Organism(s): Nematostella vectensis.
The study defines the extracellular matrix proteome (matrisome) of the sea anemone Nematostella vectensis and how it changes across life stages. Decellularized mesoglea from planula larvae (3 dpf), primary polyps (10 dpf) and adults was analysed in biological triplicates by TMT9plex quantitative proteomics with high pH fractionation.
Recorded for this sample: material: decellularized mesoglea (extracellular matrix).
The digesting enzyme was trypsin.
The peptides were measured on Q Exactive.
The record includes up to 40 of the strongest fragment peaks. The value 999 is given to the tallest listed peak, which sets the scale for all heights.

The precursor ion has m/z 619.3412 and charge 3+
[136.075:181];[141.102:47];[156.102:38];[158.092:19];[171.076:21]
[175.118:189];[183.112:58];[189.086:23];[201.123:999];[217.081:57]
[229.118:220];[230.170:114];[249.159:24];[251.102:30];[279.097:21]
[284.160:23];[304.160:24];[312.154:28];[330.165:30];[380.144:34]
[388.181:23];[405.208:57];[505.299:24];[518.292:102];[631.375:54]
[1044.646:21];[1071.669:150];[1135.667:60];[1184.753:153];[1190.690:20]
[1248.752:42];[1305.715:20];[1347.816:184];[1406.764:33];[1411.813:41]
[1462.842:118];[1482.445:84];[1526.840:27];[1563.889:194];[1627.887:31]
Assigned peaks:
y_1: 175.118
y_2: 304.160
y_3: 405.208
y_4: 518.292
y_5: 631.375
y_7: 1135.667
y_8: 1248.752
y_9: 1411.813
y_10: 1526.840
y_11: 1627.887
b_2: 229.118
b_3: 330.165
y_1-NH3: 158.092
y_3-NH3: 388.181
y_7-CH4SO: 1071.669
y_8-CH4SO: 1184.753
y_9-CH4SO: 1347.816
y_10-CH4SO: 1462.842
y_11-CH4SO: 1563.889
b_3-H2O: 312.154
a_2: 201.123
int(TD-CO): 189.086
int(TD): 217.081
int(DY-CO): 251.102
int(DY): 279.097
int(TDY): 380.144
int(M(ox)K(tmt)): 505.299
immonium Y: 136.075
cleaved tag: 230.170
Leading candidate: DLTDYLM(ox)K(tmt)ILTER (confidence 0.99)
Mods: oxidation on M7 and a TMT 6/10/11-plex tag on K8
Theoretical neutral mass: 1854.9964 Da
Error: +2.9 ppm
Explained intensity: 89%
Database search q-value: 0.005